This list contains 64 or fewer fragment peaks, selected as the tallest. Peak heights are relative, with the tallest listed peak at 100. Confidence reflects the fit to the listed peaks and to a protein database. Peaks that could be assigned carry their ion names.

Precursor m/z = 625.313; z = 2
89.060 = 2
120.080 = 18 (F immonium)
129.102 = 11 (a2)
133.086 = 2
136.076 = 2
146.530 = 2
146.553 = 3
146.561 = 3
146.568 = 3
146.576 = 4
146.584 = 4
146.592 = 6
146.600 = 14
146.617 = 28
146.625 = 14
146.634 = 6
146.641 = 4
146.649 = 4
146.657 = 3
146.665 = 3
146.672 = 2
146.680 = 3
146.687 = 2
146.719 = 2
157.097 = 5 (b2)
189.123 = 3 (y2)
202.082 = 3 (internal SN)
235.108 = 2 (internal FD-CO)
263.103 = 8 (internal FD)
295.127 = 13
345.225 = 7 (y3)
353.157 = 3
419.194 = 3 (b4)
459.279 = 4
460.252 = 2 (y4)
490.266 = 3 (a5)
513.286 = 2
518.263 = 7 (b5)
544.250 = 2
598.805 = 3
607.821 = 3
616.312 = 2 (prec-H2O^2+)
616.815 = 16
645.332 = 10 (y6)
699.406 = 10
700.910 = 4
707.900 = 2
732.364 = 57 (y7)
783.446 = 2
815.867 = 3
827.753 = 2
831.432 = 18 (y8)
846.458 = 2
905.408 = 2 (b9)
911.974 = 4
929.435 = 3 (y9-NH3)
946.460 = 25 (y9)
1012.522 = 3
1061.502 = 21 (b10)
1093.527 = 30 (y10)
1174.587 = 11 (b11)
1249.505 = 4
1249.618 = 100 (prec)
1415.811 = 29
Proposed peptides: {"GVFDVSNADRLG": 0.99}
Modified residues: none
Chemical formula: C53H84N16O19
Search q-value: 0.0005
Protein: Creatine kinase B-type (CKB, P12277)
Position in protein: 332-343
Species: Homo sapiens
Measured neutral mass: 1248.611 Da

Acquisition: Species of origin: Homo sapiens. Experimental condition: run type: fraction series; strain: SK-N-MC expressing HLA-A*02:01; material: cells; health: Ewing sarcoma; treatment: untreated; extract: HLA class I peptides (bb7.2 immunoprecipitation); fraction: 1. These peptides were analyzed without prior protease digestion. Instrument used: Orbitrap Fusion.